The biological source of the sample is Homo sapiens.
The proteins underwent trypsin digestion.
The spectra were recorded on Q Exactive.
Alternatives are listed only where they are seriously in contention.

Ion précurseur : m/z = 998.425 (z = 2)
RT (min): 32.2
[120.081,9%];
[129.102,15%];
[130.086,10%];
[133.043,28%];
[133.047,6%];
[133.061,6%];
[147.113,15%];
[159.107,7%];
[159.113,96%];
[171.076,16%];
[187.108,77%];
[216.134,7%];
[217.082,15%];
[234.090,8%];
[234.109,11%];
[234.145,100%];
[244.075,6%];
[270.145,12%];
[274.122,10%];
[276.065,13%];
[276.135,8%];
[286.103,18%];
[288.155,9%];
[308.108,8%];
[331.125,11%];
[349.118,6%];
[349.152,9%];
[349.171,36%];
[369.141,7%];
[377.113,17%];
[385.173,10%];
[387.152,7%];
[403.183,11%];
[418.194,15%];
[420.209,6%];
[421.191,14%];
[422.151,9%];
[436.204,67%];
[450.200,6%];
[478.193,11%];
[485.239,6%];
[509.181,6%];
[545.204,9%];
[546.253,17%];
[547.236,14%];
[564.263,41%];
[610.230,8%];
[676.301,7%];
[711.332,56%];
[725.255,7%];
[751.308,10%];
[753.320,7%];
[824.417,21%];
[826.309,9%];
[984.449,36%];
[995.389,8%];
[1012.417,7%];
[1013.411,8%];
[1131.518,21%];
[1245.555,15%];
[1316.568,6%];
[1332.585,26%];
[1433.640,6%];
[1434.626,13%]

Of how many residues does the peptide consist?
It contains 17 residues.

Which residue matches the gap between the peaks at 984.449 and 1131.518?
The gap is 147.069, which matches phenylalanine (F), residue mass 147.068.

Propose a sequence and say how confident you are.
SVTDC(cam)TSNFC(cam)LFQSN(deam)SK
Chance of being right: 99%

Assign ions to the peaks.
y2 234.145; a2 159.113; b2 187.108; y4 436.204; y6 711.332; y5 564.263; y8 984.449; y3 349.171; Imm-C(cam) 133.043; y11 1332.585; y9 1131.518; y7 824.417; y5-H2O 546.253; internal TDC(cam) 377.113; y1 147.113; internal TD 217.082; y4-H2O 418.194; y10 1245.555; y1-H2O 129.102; y5-NH3 547.236; internal FC(cam)L 421.191; internal DC(cam) 276.065; b3-H2O 270.145; b4 403.183; internal FQSN(deam) 478.193; internal QSN(deam) 331.125; b4-H2O 385.173; internal C(cam)L 274.122; y1-NH3 130.086; internal SNF 349.152; internal NFC(cam) 422.151; Imm-F 120.081; b3 288.155; b5-H2O 545.204; internal FC(cam) 308.108; b9-NH3 995.389; internal FQ 276.135; y2-H2O 216.134; y12 1433.640; internal SNFC(cam) 509.181; internal C(cam)TS 349.118; internal TSNF 450.200

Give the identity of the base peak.
The ion y2 gives the peak at m/z 234.145; it corresponds to the last 2 residues (SK), charge 1+.

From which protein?
Serotransferrin (TF, Q29443, Bos taurus), residues 637 to 653.